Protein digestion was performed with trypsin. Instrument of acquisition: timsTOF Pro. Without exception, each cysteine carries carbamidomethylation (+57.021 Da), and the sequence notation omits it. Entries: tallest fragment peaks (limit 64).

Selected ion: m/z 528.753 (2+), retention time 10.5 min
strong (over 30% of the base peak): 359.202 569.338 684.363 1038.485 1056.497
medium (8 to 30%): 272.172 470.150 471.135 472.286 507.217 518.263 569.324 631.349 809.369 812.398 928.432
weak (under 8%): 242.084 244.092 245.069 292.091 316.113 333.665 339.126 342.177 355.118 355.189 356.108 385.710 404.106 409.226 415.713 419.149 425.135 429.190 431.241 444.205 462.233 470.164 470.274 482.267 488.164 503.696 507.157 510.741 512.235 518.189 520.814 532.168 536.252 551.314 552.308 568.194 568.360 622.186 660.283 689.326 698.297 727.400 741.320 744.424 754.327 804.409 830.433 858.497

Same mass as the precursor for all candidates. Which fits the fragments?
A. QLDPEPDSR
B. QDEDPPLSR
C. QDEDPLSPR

C, that is, QDEDPLSPR. How many b and y ions match? 1 for A, 6 for B and 9 for C.

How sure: 99%
Peak assignments:
272.17 → y(2) +PR
359.20 → y(3) +S
472.29 → y(4) +L
569.34 → y(5) +P
684.36 → y(6) +D
928.43 → y(8) +DE
244.09 → b(2) +QD
488.16 → b(4) +ED
698.30 → b(6) +PL
342.18 → y(3)-NH3
552.31 → y(5)-NH3
356.11 → b(3)-NH3
470.15 → b(4)-H2O
471.14 → b(4)-NH3
1056.50 → p